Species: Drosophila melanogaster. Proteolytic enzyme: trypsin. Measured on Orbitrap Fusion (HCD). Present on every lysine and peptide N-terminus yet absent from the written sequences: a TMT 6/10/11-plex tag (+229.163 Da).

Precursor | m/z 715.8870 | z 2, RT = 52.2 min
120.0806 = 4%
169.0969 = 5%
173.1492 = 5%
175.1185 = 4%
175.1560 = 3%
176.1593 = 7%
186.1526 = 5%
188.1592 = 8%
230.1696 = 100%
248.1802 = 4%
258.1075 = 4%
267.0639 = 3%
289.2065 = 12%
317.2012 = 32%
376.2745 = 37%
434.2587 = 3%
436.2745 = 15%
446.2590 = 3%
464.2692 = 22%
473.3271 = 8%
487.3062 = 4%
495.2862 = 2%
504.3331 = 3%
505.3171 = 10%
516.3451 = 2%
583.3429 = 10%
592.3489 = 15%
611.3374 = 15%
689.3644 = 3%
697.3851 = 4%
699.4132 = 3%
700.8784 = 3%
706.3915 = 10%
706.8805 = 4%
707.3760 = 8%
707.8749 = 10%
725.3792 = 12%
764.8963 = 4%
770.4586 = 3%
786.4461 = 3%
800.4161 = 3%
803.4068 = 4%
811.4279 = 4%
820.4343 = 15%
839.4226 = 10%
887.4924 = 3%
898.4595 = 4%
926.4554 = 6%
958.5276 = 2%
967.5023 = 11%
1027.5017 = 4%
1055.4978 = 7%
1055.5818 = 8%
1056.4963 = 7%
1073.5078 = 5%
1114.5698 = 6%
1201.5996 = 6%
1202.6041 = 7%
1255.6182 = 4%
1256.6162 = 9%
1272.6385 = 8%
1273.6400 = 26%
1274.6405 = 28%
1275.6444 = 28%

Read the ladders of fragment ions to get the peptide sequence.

Converting the precursor at m/z 715.8870 (2+) to neutral mass gives 1429.759 Da.

For the y series, read from the C-terminus and start from water plus a proton (19.018):
y1 376.2745: +357.2567 = K(+229.16)
y2 505.3171: +129.0426 = E
y3 592.3489: +87.0318 = S
y4 706.3915: +114.0426 = N
y5 820.4343: +114.0428 = N
y6 967.5023: +147.0680 = F
y7 1114.5698: +147.0675 = F
From the last y ion up to MH+: 316.20 = S with the terminal +229.16

b-ion series, N-terminus onward, starting at 1.007 (a proton):
b1 317.2012: +316.1939 = S with the terminal +229.16
b2 464.2692: +147.0680 = F
b3 611.3374: +147.0682 = F
b4 725.3792: +114.0418 = N
b5 839.4226: +114.0434 = N
b6 926.4554: +87.0328 = S
b7 1055.4978: +129.0424 = E
From the final b ion to the full peptide (MH+, water subtracted): 357.26 = K(+229.16)

The spectrum matches SFFNNSEK, whose calculated mass is 1429.761 Da.

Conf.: confident, 99%
Fragment matches: 230.1696: intact tag; 376.2745: y1; 317.2012: b1; 464.2692: b2; 592.3489: y3; 436.2745: a2; 820.4343: y5; 611.3374: b3; 289.2065: a1; 725.3792: b4; 967.5023: y6; 706.3915: y4; 839.4226: b5; 707.8749: p-NH3++ M+1; 583.3429: a3; 505.3171: y2; 707.3760: p-NH3++; 1056.4963: b7 M+1; 1055.4978: b7; 1114.5698: y7; 926.4554: b6; 811.4279: a5; 120.0806: imm. F; 697.3851: a4; 803.4068: y5-NH3; 1027.5017: a7; 706.8805: p-H2O++; 898.4595: a6; 487.3062: y2-H2O; 446.2590: b2-H2O; 689.3644: y4-NH3